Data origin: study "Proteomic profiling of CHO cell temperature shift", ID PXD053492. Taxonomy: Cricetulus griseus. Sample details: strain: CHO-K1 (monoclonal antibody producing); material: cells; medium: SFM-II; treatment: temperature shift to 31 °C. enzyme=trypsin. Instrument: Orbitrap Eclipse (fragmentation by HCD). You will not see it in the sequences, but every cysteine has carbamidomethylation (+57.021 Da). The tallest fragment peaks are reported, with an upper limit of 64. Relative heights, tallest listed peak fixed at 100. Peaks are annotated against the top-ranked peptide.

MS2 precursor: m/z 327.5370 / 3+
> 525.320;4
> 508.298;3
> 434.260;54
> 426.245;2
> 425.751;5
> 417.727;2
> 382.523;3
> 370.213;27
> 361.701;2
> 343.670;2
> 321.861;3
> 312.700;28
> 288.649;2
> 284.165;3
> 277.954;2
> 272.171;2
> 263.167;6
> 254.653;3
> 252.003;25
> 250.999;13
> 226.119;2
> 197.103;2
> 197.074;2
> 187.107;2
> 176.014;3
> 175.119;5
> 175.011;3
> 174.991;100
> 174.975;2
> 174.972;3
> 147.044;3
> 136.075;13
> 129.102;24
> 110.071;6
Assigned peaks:
ion	m/z
y1 +R	175.119
y2 +P	272.171
y4 +PR	525.320
y4^2+	263.167
y5^2+ +V	312.700
y6^2+ +D	370.213
y7^2+ +K	434.260
y4-NH3	508.298
y4-NH3^2+	254.653
y6-NH3^2+	361.701
y7-NH3^2+	425.751
parent-NH3^3+	321.861
Sequences that fit:
#1 IKDVPRPR - 99%
Mods: none; Molecular formula: C43H77N15O11; Mass error: -3.6 ppm; Observed mass: 979.589 Da; Residues the ladder does not order: P5-R6